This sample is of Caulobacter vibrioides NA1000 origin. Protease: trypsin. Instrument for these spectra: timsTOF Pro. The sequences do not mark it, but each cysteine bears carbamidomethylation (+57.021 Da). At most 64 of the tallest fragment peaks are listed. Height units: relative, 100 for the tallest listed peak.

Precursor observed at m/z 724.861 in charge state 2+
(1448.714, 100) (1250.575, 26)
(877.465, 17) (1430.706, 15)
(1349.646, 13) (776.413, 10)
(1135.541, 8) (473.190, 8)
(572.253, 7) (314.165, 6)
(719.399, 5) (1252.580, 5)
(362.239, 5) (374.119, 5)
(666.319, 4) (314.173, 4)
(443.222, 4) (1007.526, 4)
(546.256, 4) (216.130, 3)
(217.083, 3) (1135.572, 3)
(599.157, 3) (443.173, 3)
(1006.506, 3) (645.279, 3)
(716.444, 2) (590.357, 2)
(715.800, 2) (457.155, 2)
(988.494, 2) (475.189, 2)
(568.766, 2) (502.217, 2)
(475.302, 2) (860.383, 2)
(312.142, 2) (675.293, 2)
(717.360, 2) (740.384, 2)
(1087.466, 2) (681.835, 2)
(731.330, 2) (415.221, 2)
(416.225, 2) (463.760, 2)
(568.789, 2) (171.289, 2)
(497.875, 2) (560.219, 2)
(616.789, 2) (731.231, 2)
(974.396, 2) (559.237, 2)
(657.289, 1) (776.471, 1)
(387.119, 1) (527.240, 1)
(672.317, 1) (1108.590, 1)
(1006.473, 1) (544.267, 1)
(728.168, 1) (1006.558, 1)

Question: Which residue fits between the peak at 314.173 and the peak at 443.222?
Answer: Difference 129.049, in line with glutamine (Q) with deamidation (residue mass 129.043).

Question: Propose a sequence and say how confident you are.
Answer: VVDQ[Deamidated]ETGEDLSKK
Match probability: 0.99
Could also be: none close

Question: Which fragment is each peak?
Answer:
314.173 b3
362.239 y3
374.119 internal DQ[Deamidated]E
415.221 a4
443.222 b4
473.190 internal VDQ[Deamidated]E
572.253 b5
590.357 y5
616.789 y11-H2O++
666.319 y12-H2O++
719.399 y6
776.413 y7
877.465 y8
974.396 b9
988.494 y9-H2O
1006.506 y9
1087.466 b10
1135.541 y10
1250.575 y11
1349.646 y12
1448.714 parent

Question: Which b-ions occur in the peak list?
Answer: b3, b4, b5, b9 and b10.